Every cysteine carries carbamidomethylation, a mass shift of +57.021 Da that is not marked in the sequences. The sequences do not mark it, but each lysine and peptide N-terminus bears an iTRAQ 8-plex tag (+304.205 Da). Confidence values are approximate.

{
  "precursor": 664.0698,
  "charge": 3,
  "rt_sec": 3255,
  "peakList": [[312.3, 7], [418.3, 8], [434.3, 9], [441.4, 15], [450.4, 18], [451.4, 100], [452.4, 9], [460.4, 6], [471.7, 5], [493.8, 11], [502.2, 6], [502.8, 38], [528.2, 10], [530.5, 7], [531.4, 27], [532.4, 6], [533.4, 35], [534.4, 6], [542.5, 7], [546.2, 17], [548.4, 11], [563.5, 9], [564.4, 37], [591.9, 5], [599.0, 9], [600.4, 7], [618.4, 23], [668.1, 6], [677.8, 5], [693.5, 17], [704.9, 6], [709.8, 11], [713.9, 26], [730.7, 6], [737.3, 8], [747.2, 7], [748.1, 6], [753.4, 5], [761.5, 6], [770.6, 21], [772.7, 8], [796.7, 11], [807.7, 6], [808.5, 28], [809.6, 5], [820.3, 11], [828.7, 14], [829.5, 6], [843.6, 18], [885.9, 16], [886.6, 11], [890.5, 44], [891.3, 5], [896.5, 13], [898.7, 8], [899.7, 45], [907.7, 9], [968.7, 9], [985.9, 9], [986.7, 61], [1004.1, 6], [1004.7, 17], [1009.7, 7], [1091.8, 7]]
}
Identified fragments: 418.3 -> b1, 434.3 -> y1-NH3, 441.4 -> b6-H2O^2, 450.4 -> b6^2, 451.4 -> y1, 452.4 -> y1 M+1, 493.8 -> b7^2 or y6-H2O^2, 502.8 -> y6^2, 531.4 -> b2, 532.4 -> b2 M+1, 533.4 -> b8-H2O^2, 542.5 -> b8^2, 546.2 -> y7^2, 564.4 -> y2, 591.9 -> b9^2, 600.4 -> b3-H2O, 618.4 -> b3, 693.5 -> y3, 713.9 -> b11^2, 730.7 -> y11^2, 761.5 -> b12-H2O^2, 770.6 -> b12^2, 808.5 -> y4, 809.6 -> y4 M+1, 828.7 -> b5, 829.5 -> b5 M+1, 899.7 -> b6, 907.7 -> y5, 968.7 -> b7-H2O, 986.7 -> b7, 1004.7 -> y6, 1091.8 -> y7
Assignment: LISPLASPVDEIK (confident, 99%)
Chemical formula: C77[13C]14H156N20[15N]2O26 | Precursor error: -4.8 ppm | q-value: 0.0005 | Protein: AT hook containing transcription factor 1 (Ahctf1, A0A0G2K160) | Order taken from the database: P4-L5

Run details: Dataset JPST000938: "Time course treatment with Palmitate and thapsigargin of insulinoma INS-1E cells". This sample is of Rattus rattus origin. Conditions of this sample: material: INS-1E insulinoma cells; strain: INS-1E. The proteins were cleaved with trypsin. The fragmentation method was CID, and the measurements were made on LTQ Orbitrap Velos. Low-resolution MS/MS; allow 0.5 m/z on fragment masses.